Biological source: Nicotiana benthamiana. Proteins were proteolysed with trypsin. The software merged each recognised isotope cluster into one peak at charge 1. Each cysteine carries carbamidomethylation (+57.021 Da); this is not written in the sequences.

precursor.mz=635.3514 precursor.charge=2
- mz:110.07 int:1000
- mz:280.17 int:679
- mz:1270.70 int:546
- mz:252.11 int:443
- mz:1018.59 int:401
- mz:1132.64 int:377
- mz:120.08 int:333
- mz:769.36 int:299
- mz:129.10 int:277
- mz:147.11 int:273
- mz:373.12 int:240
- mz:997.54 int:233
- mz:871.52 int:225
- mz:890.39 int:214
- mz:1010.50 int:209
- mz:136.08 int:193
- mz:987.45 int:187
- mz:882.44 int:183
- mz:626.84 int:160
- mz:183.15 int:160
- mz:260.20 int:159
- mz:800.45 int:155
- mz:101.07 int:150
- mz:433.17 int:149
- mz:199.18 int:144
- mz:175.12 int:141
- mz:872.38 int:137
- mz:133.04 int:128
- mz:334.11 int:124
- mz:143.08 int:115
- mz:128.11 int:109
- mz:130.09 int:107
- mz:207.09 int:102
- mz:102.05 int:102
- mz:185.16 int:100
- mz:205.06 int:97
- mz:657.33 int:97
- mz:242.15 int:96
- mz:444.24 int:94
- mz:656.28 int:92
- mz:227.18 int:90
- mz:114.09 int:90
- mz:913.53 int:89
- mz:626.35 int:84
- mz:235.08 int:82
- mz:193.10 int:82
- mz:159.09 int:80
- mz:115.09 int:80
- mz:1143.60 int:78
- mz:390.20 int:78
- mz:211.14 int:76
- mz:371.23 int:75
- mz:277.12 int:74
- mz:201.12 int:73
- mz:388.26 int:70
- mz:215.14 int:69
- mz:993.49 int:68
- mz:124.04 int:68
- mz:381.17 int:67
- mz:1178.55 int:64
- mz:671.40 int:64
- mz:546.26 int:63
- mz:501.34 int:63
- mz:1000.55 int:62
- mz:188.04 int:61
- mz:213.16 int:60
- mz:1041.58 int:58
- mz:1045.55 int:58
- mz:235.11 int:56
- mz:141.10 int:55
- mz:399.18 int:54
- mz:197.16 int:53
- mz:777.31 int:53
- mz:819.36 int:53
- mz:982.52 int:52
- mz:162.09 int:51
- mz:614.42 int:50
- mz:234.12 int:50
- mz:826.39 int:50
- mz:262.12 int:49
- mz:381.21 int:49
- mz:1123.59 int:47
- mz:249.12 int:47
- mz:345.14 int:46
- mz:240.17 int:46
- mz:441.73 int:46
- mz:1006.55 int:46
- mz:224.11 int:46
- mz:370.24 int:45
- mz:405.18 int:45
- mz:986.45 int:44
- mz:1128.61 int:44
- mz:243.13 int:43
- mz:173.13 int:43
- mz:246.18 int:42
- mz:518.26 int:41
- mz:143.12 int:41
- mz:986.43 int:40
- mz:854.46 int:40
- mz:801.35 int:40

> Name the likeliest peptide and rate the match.
HNFGAELLQLK (99%)

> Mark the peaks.
101.07 imm. Q, 102.05 imm. E, 110.07 imm. H, 120.08 imm. F, 129.10 y1-H2O+, 130.09 y1-NH3+, 147.11 y1+, 224.11 a2+, 235.08 b2-NH3+, 252.11 b2+, 260.20 y2+, 370.24 y3-H2O+, 371.23 y3-NH3+, 381.17 b3-H2O+, 388.26 y3+, 399.18 b3+, 405.18 internal FGAE, 441.73 b8++, 501.34 y4+, 614.42 y5+, 626.35 precursor-H2O++, 626.84 precursor-NH3++, 656.28 b6+, 769.36 b7+, 854.46 a8+, 871.52 y8+, 882.44 b8+, 1010.50 b9+, 1018.59 y9+, 1123.59 b10+, 1132.64 y10+